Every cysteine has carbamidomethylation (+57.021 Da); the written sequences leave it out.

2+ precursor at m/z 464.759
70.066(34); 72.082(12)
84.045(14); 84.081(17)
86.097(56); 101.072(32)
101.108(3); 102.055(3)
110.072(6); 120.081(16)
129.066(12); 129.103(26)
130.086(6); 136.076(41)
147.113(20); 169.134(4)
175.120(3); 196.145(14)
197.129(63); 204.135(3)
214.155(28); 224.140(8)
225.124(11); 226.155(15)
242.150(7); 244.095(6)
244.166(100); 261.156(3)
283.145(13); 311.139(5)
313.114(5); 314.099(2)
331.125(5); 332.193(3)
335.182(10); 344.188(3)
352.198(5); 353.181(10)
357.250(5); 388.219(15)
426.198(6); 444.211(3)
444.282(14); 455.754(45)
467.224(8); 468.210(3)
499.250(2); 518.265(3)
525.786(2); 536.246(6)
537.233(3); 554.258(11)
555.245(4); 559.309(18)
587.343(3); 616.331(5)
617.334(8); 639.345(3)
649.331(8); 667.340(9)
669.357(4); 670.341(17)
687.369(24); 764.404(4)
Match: QIQDSLPK [confident]
Modifications: none; Chemical formula: C40H69N11O14; Calculated monoisotopic mass: 927.5025 Da; From protein: Ubiquinone biosynthesis accessory factor UbiK (ubiK, A0A6L9JMV6)
Peak identities: 70.066 immonium P, 84.045 immonium Q-NH3, 84.081 immonium K-NH3, 86.097 immonium L/I, 101.072 a1, 101.108 immonium K, 129.103 y1-H2O, 130.086 y1-NH3, 147.113 y1, 214.155 a2, 224.140 b2-H2O, 225.124 b2-NH3, 226.155 y2-H2O, 242.150 b2, 244.095 QD internal, 244.166 y2, 313.114 QDS-H2O internal, 331.125 QDS internal, 335.182 y6-H2O²⁺, 344.188 y6²⁺, 352.198 b3-H2O, 353.181 b3-NH3, 357.250 y3, 444.211 IQDS internal, 444.282 y4, 455.754 p-H2O²⁺, 467.224 b4-H2O, 468.210 b4-NH3, 554.258 b5-H2O, 555.245 b5-NH3, 559.309 y5, 667.340 b6-H2O, 669.357 y6-H2O, 670.341 y6-NH3, 687.369 y6

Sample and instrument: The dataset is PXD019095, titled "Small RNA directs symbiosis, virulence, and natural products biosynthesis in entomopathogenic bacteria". The material is from Photorhabdus laumondii. Peptides were generated by digestion with trypsin. Note that the instrument was Q Exactive.